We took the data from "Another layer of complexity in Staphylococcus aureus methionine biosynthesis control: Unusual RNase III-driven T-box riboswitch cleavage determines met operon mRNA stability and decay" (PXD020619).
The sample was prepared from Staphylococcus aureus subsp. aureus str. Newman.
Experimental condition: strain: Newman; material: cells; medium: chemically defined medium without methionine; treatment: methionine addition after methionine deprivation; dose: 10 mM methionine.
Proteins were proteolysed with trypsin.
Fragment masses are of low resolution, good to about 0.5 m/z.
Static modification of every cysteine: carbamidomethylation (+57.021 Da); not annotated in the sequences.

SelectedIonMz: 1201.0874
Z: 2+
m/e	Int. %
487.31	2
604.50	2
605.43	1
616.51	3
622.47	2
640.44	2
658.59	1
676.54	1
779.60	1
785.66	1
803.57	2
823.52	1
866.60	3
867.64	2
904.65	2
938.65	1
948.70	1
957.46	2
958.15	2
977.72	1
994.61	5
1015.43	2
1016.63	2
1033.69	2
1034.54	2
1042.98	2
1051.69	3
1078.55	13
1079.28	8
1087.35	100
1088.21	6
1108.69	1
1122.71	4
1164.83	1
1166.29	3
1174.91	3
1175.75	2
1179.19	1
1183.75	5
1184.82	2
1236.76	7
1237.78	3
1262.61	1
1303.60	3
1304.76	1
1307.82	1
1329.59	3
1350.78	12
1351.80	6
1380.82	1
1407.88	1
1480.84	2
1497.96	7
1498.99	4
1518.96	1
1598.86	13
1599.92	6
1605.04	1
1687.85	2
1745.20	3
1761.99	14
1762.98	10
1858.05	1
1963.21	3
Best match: EVPNSIYTFNNQQSYENLIK
ID confidence: confident
Formula: C107H161N27O36
Precursor mass error: +0.2 ppm
Protein match: Uncharacterized protein (NWMN_2036, A0A0H3K9T3)
Residues: 78-97
Protein's organism: Staphylococcus aureus
Labelled peaks:
y18 2+: 1087.35
y14: 1761.99
y13: 1598.86
y11: 1350.78
y14 M+1: 1762.98
y12: 1497.96
y10: 1236.76
y11 M+1: 1351.80
y13 M+1: 1599.92
y8: 994.61
y12 M+1: 1498.99
y9: 1122.71
b9: 1051.69
y7: 866.60
y10 M+1: 1237.78
y5: 616.51
b6-H2O: 622.47
b9-NH3: 1034.54
y4: 487.31
b9-H2O: 1033.69
b6: 640.44
y6: 779.60